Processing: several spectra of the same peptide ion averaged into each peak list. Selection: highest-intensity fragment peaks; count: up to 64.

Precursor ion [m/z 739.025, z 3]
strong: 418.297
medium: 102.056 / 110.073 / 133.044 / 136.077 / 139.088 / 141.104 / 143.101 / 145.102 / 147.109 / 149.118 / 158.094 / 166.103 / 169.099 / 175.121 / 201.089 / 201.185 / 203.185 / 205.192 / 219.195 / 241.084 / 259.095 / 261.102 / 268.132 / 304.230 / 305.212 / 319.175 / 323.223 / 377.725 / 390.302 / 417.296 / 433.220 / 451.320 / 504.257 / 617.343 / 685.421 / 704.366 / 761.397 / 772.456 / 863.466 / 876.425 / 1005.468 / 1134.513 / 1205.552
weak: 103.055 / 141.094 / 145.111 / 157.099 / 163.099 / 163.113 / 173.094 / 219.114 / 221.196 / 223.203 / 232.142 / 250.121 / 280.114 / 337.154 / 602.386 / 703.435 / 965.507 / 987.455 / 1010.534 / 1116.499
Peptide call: (+304.21)-LPSTC(+57.02)FAEEDGSIANSGR
Match confidence: firm, 99%
Formula: C85[13C]7H147N26[15N]O34S
Source protein: Formate dehydrogenase, nitrate-inducible, major subunit (fdnG, P24183)
Location: 614-631
Organism: Escherichia coli
Fragment annotation: 102.056 [Imm-E], 133.044 [Imm-C(cam)], 158.094 [y1-NH3], 173.094 [internal-AE-CO], 175.121 [y1], 201.089 [internal-AE], 219.114 [internal-FA], 232.142 [y2], 241.084 [internal-EE-H2O], 259.095 [internal-EE], 305.212 [tag ion], 319.175 [y3], 390.302 [a1], 418.297 [b1], 433.220 [y4], 504.257 [y5], 602.386 [b3], 617.343 [y6], 685.421 [b4-H2O], 703.435 [b4], 761.397 [y8], 863.466 [b5], 876.425 [y9], 987.455 [y10-H2O], 1005.468 [y10], 1010.534 [b6], 1116.499 [y11-H2O], 1134.513 [y11], 1205.552 [y12]

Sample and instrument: This one is from Escherichia coli. Ions fragmented via HCD.